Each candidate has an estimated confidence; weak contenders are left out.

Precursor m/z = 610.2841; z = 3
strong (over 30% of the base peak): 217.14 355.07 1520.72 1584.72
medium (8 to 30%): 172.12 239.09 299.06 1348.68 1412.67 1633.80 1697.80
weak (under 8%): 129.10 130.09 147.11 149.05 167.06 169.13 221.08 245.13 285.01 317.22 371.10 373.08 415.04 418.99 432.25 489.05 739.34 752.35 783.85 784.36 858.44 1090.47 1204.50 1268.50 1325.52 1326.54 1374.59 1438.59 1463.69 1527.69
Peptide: MLGN(deam)GRLEAM(ox)C(cam)FDGIK (very strong, 98%)
Modifications: deamidation on N4, oxidation on M10 and carbamidomethylation on C11 | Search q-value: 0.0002 | Precursor neutral mass: 1827.830 Da | Residues whose order the peaks leave open: G5-F12, G14-I15
Marked peaks:
- y1-H2O, 129.10
- y1-NH3, 130.09
- y1, 147.11
- a2, 217.14
- b2, 245.13
- y3, 317.22
- y4, 432.25
- y14-H2O^2+, 783.85
- y12-CH4SO, 1348.68
- y12, 1412.67
- y13-CH4SO, 1463.69
- y14-CH4SO, 1520.72
- y13, 1527.69
- y14, 1584.72
- y15-CH4SO, 1633.80
- y15, 1697.80

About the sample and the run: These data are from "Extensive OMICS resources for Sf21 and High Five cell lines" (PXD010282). Species listed for the study: Spodoptera frugiperda and Trichoplusia ni. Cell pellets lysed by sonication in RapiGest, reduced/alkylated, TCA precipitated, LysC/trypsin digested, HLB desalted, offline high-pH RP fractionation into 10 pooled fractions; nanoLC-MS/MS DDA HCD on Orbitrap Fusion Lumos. Experimental condition: strain: High Five; material: cells; extract: tryptic peptides, high pH reversed-phase prefractionated; method: MaxQuant Andromeda peak list, HCD FTMS. Digested with trypsin. Fragment peaks have been charge-reduced to 1+ wherever their charge could be determined.